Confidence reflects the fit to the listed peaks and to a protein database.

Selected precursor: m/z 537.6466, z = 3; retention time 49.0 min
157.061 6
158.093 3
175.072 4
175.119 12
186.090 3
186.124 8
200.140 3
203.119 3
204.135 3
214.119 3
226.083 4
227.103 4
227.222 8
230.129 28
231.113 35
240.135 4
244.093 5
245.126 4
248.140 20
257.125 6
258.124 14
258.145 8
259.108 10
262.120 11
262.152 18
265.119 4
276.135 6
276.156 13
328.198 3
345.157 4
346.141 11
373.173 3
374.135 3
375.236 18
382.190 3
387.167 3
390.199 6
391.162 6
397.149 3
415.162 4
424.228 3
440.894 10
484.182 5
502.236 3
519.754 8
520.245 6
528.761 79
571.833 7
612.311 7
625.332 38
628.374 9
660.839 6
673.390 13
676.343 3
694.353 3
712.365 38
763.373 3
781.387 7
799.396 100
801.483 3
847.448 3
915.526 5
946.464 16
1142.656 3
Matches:
- AANVLGAVNKPLSATGK	90%
Calculated monoisotopic mass: 1609.9152 Da
Error: +1.7 ppm
Intensity explained: 8%
Cleavages seen: 7 of 16
Observed mass: 1609.918 Da
Stretches of unproven order: A1-N3, G6-V8, P11-T15, G16-K17
Assignments: 204.135 [y2+] | 673.390 [y7+] | 801.483 [y8+] | 915.526 [y9+] | 1142.656 [y12+] | 571.833 [y12++] | 628.374 [y13++] | 257.125 [b3+] | 186.124 [y2-H2O+]
Further peaks fit a co-eluting peptide: QFSSSYLSR, charge 2, m/z 537.76; its peaks: 175.119 [y1+] | 262.152 [y2+] | 276.135 [b2+] | 375.236 [y3+] | 625.332 [y5+] | 712.365 [y6+] | 799.396 [y7+] | 946.464 [y8+]

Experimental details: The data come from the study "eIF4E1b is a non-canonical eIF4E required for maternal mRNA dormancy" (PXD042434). The sample material stems from Danio rerio. Digested with trypsin. The fragments were produced by HCD.